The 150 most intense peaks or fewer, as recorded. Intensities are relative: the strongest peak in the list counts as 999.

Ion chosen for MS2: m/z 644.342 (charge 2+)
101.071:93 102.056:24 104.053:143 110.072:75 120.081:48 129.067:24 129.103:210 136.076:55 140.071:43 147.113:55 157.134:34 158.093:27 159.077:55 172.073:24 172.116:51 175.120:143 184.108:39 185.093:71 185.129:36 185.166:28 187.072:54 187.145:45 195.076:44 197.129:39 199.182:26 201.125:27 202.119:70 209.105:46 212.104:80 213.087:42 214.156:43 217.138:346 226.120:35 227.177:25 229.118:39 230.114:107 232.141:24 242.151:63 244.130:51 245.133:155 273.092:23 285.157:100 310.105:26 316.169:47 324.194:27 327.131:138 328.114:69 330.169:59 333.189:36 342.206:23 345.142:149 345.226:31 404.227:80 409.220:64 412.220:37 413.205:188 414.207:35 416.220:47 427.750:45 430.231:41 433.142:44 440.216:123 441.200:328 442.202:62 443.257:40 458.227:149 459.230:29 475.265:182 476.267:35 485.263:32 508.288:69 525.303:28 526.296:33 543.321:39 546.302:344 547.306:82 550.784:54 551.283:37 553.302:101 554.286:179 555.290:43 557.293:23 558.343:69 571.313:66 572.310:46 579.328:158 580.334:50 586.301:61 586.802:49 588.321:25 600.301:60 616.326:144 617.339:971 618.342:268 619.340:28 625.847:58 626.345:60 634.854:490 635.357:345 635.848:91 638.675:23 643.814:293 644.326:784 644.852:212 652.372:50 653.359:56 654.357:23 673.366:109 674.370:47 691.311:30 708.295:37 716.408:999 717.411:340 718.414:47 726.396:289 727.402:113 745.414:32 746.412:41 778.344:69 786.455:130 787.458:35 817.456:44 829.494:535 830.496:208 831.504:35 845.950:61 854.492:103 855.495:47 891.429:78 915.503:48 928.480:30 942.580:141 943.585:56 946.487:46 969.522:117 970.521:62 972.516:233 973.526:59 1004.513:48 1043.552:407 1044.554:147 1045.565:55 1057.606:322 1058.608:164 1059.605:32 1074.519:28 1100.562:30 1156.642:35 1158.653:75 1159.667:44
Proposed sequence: MLAGELDNVAVR, 0.99
Modifications: none
Formula: C54H94N16O18S
Calculated monoisotopic mass: 1286.6653 Da
Intensity explained: 14%
Backbone bonds with an ion: 8 of 11
Source protein: Glutamate--tRNA ligase (gltX, Q6LYI0)
Residues whose order the peaks leave open: G4-E5, N8-V9, A10-V11
Fragment annotation: 1043.552 y10, 217.138 a2, 972.516 y9, 245.133 b2, 1044.554 y10 isotope, 104.053 immonium M, 175.120 y1, 786.455 y7, 673.366 y6, 558.343 y5, 973.526 y9 isotope, 1045.565 y10 2nd isotope, 674.370 y6 isotope, 316.169 b3, 787.458 y7 isotope, 1156.642 y11, 345.226 y3, 158.093 y1-17, 102.056 immonium E

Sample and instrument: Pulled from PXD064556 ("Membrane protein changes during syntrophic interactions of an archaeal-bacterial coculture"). Organisms in this study: Nitratidesulfovibrio vulgaris str. Hildenborough and Methanococcus maripaludis S2. Experimental condition: material: whole cells; medium: CCMA medium, anaerobic, 37 °C; time: stationary phase. Digest: trypsin. For these measurements the instrument was Orbitrap Exploris 480 and fragmentation was done by HCD.